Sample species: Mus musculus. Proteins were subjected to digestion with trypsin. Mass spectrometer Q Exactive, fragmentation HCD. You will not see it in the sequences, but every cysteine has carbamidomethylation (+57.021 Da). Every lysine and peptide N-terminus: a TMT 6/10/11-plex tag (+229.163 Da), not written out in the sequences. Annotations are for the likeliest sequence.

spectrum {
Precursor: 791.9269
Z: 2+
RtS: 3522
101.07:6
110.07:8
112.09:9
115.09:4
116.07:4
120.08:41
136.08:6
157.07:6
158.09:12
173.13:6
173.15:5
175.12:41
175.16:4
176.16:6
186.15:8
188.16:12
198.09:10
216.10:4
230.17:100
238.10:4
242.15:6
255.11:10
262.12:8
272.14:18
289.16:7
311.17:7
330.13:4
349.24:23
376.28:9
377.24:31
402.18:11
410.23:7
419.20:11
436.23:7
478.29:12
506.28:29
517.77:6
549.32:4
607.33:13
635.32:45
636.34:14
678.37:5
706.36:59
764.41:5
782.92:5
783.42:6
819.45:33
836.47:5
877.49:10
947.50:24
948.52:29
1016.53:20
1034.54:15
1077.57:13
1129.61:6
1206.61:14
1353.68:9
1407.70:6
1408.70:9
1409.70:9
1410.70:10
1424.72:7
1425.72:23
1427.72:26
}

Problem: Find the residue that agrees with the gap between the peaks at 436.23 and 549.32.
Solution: Observed difference: 113.09. Matching residue: leucine or isoleucine (L/I). Residue mass: 113.08.

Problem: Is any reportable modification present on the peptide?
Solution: Negative.

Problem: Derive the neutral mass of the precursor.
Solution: The calculation (m/z − 1.00728) × 2 returns 1581.839 Da.

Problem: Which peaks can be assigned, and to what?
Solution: 101.07 imm(Q), 112.09 imm(R-NH3), 120.08 imm(F), 158.09 y1-NH3, 175.12 y1, 198.09 internal QS-H2O, 216.10 internal QS, 230.17 tag ion, 242.15 internal LQ, 262.12 internal FN, 272.14 y2-NH3, 289.16 y2, 330.13 internal EEA, 349.24 a1, 377.24 b1, 419.20 y3-NH3, 436.23 y3, 478.29 a2, 506.28 b2, 549.32 y4, 607.33 a3, 635.32 b3, 678.37 a4, 706.36 b4, 764.41 y6, 782.92 p-H2O 2+, 783.42 p-NH3 2+, 819.45 b5, 877.49 y7, 947.50 b6, 948.52 y8, 1016.53 b7-H2O, 1034.54 b7, 1077.57 y9, 1129.61 b8-H2O, 1206.61 y10

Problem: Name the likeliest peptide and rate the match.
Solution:
  FEEALQSIFNR - 99%

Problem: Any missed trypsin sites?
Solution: Count: 0.

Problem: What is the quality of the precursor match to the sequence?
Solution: The theoretical m/z is 791.9250, which gives an error of +2.4 ppm.

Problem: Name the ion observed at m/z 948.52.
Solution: What appears at m/z 948.52 is y8, namely the last 8 residues (ALQSIFNR), charge 1+.

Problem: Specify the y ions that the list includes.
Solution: y1, y2, y3, y4, y6, y7, y8, y9 and y10.